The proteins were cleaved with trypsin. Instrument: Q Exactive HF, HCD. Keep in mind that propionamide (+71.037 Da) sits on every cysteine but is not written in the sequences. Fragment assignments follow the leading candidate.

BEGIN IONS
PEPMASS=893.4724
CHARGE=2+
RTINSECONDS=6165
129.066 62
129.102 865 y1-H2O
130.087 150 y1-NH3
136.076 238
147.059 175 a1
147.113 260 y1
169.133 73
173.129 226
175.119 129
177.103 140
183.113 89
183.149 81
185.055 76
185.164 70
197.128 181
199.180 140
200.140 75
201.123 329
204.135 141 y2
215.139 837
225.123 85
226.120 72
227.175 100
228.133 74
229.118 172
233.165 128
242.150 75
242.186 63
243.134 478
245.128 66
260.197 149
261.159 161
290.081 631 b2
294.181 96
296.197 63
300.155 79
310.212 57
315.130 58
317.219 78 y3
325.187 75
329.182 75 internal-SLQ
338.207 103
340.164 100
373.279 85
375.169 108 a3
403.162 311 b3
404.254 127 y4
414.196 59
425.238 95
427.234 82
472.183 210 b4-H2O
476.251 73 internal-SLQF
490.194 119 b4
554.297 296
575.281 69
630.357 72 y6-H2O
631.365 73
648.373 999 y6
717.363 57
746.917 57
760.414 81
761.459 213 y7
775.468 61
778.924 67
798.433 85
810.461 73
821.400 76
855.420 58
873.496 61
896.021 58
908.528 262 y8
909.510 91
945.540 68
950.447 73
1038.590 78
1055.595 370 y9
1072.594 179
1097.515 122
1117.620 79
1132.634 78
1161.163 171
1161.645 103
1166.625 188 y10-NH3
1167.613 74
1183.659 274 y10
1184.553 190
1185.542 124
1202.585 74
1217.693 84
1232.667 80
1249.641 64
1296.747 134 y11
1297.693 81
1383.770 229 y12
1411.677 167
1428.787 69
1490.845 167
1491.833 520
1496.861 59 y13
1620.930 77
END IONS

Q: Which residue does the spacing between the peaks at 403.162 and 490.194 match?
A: That is a gap of 87.032, so it matches serine (S) (residue mass 87.032).

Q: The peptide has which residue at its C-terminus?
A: K = lysine.

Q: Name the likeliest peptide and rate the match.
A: CDISLQFFLPFSLGK (almost certain)